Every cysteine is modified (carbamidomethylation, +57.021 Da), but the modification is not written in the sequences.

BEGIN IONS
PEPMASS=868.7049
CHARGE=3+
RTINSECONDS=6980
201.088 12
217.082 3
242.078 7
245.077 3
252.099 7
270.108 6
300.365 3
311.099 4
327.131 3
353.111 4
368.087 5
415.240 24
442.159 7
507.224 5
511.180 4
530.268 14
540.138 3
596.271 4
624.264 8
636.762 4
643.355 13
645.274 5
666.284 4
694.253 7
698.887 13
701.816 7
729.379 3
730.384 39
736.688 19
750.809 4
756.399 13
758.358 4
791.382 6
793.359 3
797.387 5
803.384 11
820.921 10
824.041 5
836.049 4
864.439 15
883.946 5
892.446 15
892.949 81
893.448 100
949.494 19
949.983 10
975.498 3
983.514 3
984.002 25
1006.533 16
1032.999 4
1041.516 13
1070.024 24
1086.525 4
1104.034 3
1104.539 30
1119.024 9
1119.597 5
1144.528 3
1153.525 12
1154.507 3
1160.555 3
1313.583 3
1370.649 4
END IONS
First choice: AES(+79.97)GDS(+79.97)LGSEDR(+6.02)DLLYSIDAYR(+6.02) (prob. 0.99)
Modifications: phosphorylation on S3, phosphorylation on S6, a heavy SILAC label on R12 and a heavy SILAC label on R22
Molecular formula: C90[13C]12H160N28O47P2
Calculated mass: 2603.0868 Da
Precursor mass error: +2.3 ppm
Precursor neutral mass: 2603.093 Da
Fragment ions: y3 415.240, y4 530.268, y5 643.355, y6 730.384, y7 893.448, y8 1006.533, y11++ 698.887, y12++ 756.399, y13++ 820.921, y14++ 864.439, y15++ 892.949, y16++ 949.494, y17++ 1032.999, y19++ 1119.024, b2 201.088, b3 368.087, b5 540.138, y15-H2O++ 883.946, y17-H3PO4++ 984.002, y18-H3PO4++ 1041.516, y19-H3PO4++ 1070.024, y20-H3PO4++ 1153.525, b3-H3PO4 270.108, b4-H3PO4 327.131, b5-H3PO4 442.159, b14-H3PO4++ 750.809, precursor-H3PO4+++ 836.049, internal SE 217.082, internal ED 245.077

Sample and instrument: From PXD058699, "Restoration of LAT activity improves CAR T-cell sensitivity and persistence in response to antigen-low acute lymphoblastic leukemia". Sample organism: Homo sapiens. Conditions of this sample: strain: Jurkat (CD22BBz CAR clone) co-incubated with NALM6; material: cells; time: 15 min co-incubation; extract: phosphopeptides (TiO2 and Fe-NTA enrichment); fraction: high pH fraction 11. Proteins were subjected to digestion with trypsin. Fragment spectra were generated by HCD and measured on Q Exactive HF-X.